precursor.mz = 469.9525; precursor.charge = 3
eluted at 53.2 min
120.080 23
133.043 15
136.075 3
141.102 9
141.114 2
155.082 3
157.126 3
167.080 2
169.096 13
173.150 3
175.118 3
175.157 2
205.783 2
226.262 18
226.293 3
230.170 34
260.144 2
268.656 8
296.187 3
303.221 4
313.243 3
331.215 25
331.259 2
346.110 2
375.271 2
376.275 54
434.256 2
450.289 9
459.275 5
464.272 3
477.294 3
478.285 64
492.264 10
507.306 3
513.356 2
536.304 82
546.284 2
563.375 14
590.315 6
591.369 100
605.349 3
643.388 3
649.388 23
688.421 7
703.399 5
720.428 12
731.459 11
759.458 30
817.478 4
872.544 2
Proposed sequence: [TMT6plex]-TFLPALC[Carbamidomethyl]K[TMT6plex] (confidence 99%)
Monoisotopic mass: 1406.8361 Da
Error: -0.3 ppm
Explained intensity: 85%
Bonds covered: 7 of 7
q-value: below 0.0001
Protein: E3 ubiquitin-protein ligase HECTD1 (HECTD1, Q9ULT8)
Residues: 52-59
Labelled peaks: y1 376.275; y2 536.304; y2^2+ 268.656; y3 649.388; y4 720.428; y5 817.478; b1 331.215; b2 478.285; b3 591.369; b4 688.421; b5 759.458; b6 872.544; y2-NH3^2+ 260.144; y4-NH3 703.399; a1 303.221; a2 450.289; a3 563.375; a5 731.459; parent-NH3^3+ 464.272; internal PA-CO 141.102; internal PA 169.096; Imm-F 120.080; Imm-C(cam) 133.043; intact tag 230.170

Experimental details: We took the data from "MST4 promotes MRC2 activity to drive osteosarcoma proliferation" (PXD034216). The material is from Homo sapiens. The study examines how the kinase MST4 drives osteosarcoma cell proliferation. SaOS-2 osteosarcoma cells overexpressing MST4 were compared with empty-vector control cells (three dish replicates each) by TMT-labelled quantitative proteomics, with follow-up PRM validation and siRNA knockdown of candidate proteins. Experimental condition: strain: SaOS-2; material: osteosarcoma cells; tmt mix: MST4 overexpression and empty vector control, three replicates each. Digest: trypsin. Recorded with HCD fragmentation (instrument: Orbitrap Fusion).